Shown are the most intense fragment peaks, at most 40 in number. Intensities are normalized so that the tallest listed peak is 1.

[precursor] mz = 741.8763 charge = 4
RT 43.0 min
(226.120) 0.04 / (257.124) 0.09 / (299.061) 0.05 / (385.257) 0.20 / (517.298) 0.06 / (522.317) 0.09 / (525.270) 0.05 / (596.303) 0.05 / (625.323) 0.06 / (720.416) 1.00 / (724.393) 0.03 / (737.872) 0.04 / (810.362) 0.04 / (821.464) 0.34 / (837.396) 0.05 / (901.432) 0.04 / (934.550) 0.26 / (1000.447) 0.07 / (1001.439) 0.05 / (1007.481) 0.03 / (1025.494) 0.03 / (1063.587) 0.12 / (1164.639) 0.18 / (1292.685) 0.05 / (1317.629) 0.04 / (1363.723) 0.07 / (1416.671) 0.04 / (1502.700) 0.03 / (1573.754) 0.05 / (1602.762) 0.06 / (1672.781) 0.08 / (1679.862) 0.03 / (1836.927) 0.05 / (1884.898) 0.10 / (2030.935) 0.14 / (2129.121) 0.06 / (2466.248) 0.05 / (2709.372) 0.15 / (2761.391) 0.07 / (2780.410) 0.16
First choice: NAATAAHEAYKSATDVAQTELTPTHPIR, confident
Precursor error: +0.8 ppm; Bond coverage: 14 of 27; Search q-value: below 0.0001; Measured neutral mass: 2963.476 Da
Fragment ions:
257.124,b3
385.257,y3
522.317,y4
720.416,y6
821.464,y7
837.396,b9
934.550,y8
1000.447,b10
1063.587,y9
1164.639,y10
1292.685,y11
1363.723,y12
1502.700,b15
1672.781,b17
1836.927,y17
1884.898,b19-NH3
2030.935,b20
2761.391,y26-H2O

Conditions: Taxonomy: Sordaria macrospora. Sample conditions: strain: R19027 (wild type); genotype: wild type; genome: PRJNA391581; material: mycelium; time: 7 days; medium: BMM liquid medium; method: trypsin digestion, pH 8. Protease used: trypsin.